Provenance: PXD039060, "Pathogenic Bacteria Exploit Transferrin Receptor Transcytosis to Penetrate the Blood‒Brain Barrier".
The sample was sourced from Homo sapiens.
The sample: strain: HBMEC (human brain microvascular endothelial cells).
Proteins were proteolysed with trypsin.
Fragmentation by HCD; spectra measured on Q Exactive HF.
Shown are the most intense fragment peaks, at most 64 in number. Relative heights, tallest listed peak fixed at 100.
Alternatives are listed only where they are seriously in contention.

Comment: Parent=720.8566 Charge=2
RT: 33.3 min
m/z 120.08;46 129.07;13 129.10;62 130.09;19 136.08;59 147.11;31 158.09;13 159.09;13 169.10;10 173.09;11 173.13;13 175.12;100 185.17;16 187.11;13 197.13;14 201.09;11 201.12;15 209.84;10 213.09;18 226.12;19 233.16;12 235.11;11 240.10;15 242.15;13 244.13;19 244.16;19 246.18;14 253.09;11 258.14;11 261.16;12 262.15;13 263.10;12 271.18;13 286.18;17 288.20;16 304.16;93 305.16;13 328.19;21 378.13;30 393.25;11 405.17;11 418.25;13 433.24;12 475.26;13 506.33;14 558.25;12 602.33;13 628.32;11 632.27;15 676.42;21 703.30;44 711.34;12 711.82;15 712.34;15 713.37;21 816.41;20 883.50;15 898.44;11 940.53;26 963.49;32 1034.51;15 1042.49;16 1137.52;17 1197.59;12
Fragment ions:
imm(F) 120.08
imm(Y) 136.08
y1-NH3 158.09
y1 175.12
b2-H2O 226.12
b2 244.13
y2 304.16
y5 703.30
precursor-NH3²⁺ 712.34
y6 816.41
y8 1034.51
b9 1137.52
y9 1197.59
Peptide: KDYAFIHFDER - probable, 90%
Elemental formula: C67H93N17O19; Precursor error: +10.6 ppm; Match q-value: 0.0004; Species: Homo sapiens; Termini: one end was not made by the enzyme; Order taken from the database: K1-D2, A4-F5, H7-D9